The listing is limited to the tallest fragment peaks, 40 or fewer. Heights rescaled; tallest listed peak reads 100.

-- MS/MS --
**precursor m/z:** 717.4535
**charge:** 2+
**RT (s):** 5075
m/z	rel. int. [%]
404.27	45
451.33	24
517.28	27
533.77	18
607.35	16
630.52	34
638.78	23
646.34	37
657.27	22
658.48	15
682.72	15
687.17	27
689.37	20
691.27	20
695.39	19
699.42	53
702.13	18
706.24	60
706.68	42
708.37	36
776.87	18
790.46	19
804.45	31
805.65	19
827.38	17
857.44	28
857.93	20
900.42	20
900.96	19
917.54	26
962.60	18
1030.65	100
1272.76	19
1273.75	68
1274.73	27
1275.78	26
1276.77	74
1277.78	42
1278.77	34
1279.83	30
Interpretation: (tmtpro)-VLLSSTGLLAR
Confidence: almost certain
Next best: none found
Formula: C58[13C]7H117N15[15N]2O18
Calculated monoisotopic mass: 1432.8938 Da
Bonds covered: 4 of 10
Neutral mass: 1432.892 Da
Interpreted peaks: 404.27 = b1 | 517.28 = b2 | 630.52 = b3 or y6 | 699.42 = b4-H2O | 708.37 = prec-H2O²⁺ | 804.45 = y8 | 900.42 = y9-NH3 | 917.54 = y9 | 962.60 = b7 | 1030.65 = y10

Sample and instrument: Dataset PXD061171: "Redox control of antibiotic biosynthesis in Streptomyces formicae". Sample from Streptomyces formicae. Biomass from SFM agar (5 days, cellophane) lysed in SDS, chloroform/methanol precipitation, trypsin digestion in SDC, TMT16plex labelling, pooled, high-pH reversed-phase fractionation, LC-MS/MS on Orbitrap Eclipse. Sample details: material: whole-cell biomass; medium: SFM agar; time: 5 days growth. The proteins were cleaved with trypsin. Mass spectrometer: Orbitrap Eclipse. Fragmentation method: CID. Fragment tolerance: 0.5 m/z.